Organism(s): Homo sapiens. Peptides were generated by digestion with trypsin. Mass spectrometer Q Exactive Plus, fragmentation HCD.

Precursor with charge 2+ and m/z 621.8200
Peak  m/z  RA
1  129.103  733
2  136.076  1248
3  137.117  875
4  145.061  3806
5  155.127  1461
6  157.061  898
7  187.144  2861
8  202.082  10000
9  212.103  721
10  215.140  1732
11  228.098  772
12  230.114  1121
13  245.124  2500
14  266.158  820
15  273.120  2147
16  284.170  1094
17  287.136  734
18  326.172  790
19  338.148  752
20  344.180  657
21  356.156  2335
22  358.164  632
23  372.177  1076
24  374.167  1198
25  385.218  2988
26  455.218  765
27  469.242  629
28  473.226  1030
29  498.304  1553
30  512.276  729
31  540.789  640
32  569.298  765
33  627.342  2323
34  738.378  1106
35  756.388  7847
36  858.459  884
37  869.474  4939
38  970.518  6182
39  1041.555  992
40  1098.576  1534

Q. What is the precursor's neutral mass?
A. It is 1241.625 Da, since (m/z − 1.00728) × 2 gives that value.

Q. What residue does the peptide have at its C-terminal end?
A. Lysine, written K.

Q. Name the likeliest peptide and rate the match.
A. SGGATIEELTEK(+8) 99%

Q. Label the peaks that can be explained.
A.
137.117: y1-H2O
145.061: b2
155.127: y1
187.144: TI-CO internal
202.082: b3
212.103: GAT-H2O internal
215.140: TI internal
230.114: GAT internal
245.124: a4
266.158: y2-H2O
273.120: b4
284.170: y2
287.136: GGAT internal
326.172: TIE-H2O internal
344.180: TIE internal
356.156: b5-H2O
372.177: IEE internal
374.167: b5
385.218: y3
469.242: b6-H2O
473.226: TIEE internal
498.304: y4
512.276: y9-H2O++
540.789: y10-H2O++
569.298: y11-H2O++
627.342: y5
738.378: y6-H2O
756.388: y6
869.474: y7
970.518: y8
1041.555: y9
1098.576: y10

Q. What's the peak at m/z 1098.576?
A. At m/z 1098.576 the ion is y10, which denotes the last 10 residues (GATIEELTEK), charge 1+.